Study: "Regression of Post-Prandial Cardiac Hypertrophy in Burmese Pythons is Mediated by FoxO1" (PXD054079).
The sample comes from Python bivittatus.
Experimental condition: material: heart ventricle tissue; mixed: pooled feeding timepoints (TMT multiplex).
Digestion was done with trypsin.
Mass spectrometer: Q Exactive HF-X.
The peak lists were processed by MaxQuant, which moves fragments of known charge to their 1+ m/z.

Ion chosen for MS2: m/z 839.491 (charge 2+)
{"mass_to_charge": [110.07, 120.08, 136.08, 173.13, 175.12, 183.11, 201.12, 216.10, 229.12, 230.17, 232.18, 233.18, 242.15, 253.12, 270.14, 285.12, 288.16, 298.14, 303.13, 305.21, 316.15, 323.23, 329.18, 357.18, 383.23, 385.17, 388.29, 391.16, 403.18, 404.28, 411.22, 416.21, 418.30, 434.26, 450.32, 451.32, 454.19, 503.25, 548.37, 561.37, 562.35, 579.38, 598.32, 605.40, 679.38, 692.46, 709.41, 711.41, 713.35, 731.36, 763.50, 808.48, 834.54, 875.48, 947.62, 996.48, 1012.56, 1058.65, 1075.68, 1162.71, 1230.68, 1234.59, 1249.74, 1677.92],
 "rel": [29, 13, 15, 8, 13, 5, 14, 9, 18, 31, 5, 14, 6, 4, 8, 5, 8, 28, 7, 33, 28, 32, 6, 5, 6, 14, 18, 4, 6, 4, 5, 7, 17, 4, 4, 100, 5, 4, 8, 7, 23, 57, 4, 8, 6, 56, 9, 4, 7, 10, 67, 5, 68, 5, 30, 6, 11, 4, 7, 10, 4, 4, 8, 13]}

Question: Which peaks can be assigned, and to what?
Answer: 451.32: y1+ +K(+304.21); 579.38: y2+ +Q; 692.46: y3+ +L; 763.50: y4+ +A; 834.54: y5+ +A; 947.62: y6+ +L; 1075.68: y7+ +Q; 1162.71: y8+ +S; 1249.74: y9+ +S; 229.12: b2+ +ID; 316.15: b3+ +S; 731.36: b7+; 561.37: y2-H2O+; 562.35: y2-NH3+; 1058.65: y7-NH3+; 298.14: b3-H2O+; 411.22: b4-H2O+; 713.35: b7-H2O+; 201.12: a2+; 288.16: a3+; 216.10: int(SQ); 242.15: int(QL); 285.12: int(SSQ-H2O); 303.13: int(SSQ); 329.18: int(SQL); 403.18: int(DSLS); 416.21: int(LSSQ); 305.21: cleaved tag

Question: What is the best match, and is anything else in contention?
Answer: IDSLSSQLAALQK(+304.21) - high

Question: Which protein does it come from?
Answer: Lamin-B1 (LMNB1, A0A9F5IP76), residues 302 to 314.

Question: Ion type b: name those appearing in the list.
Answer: b2, b3 and b7.

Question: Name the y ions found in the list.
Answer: y1, y2, y3, y4, y5, y6, y7, y8 and y9.

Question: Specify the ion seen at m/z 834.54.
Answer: You are looking at y5+ at m/z 834.54, which corresponds to the last 5 residues (AALQK), charge 1+.